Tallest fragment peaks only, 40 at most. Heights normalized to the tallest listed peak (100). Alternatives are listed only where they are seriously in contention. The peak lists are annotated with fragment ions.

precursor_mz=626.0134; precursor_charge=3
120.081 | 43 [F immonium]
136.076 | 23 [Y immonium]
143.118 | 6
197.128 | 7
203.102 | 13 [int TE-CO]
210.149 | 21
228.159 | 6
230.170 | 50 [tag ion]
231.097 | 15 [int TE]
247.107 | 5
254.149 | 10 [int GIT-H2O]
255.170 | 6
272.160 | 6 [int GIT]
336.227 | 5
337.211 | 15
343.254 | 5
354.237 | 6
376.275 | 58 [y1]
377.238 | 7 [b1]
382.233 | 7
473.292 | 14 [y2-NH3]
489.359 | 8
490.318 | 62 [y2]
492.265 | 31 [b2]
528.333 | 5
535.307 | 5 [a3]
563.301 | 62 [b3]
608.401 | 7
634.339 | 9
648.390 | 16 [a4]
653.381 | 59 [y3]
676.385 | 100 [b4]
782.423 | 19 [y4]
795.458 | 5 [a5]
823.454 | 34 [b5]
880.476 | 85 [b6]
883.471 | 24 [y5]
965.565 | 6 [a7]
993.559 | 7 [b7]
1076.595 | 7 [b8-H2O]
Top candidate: [TMT6plex]-FDAIFGITEYNK[TMT6plex] 99%
Modified residues: a TMT 6/10/11-plex tag on the N-terminus and a TMT 6/10/11-plex tag on K12
Precursor error: -0.0 ppm
Backbone bonds with an ion: 11 of 11
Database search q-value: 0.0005
Order not shown by the fragments: none

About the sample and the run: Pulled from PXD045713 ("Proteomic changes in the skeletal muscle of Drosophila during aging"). Biological source: Drosophila melanogaster. Conditions of this sample: run type: fraction series; strain: w1118; material: thorax (skeletal muscle), male; mixed conditions: age 1 week and 8 weeks; fraction: 10. The sample was digested using trypsin. The instrument in this experiment was Orbitrap Fusion; ions were fragmented by HCD.